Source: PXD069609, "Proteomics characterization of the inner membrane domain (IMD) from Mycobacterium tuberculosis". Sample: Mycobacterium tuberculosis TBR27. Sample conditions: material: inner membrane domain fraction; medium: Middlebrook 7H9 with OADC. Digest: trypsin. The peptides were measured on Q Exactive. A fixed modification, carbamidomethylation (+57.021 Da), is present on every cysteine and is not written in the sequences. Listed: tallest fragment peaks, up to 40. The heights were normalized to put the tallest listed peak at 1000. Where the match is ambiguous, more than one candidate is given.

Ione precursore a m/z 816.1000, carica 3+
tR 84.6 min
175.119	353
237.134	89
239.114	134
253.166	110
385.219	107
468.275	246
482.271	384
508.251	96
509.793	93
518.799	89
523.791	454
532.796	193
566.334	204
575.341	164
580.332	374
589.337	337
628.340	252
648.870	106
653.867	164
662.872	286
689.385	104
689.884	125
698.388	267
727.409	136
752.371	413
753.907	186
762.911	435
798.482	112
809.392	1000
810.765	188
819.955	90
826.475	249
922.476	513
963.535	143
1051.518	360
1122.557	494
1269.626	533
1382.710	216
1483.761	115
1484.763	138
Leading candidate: LRDKDVVHTLFAEIGPFFADR - 99%
PTMs: none | Molecular formula: C113H172N30O31 | Precursor error: -0.9 ppm | Intensity explained: 88% | Backbone bonds with an ion: 14 of 20 | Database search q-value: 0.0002 | Protein: Large ribosomal subunit protein bL17 (rplQ, P9WHD3) | Residues: 70-90 | Precursor neutral mass: 2445.278 Da | Residues the ladder does not order: L1-D3, K4-D5, P16-F17, F18-D20
Peak labels:
175.119: y1
237.134: internal VH
239.114: internal HT
253.166: b2-NH3
385.219: b3
482.271: b8++
508.251: y4
523.791: b9-H2O++
532.796: b9++
580.332: b10-H2O++
589.337: b10++
628.340: b5
653.867: b11-H2O++
662.872: b11++
689.385: b12-H2O++
689.884: b12-H2O++ 13C
698.388: b12++
727.409: b6
752.371: y6
753.907: b13-H2O++
762.911: b13++
798.482: a7
809.392: y7
826.475: b7
922.476: y8
963.535: b8
1051.518: y9
1122.557: y10
1269.626: y11
1382.710: y12
1483.761: y13
1484.763: y13 13C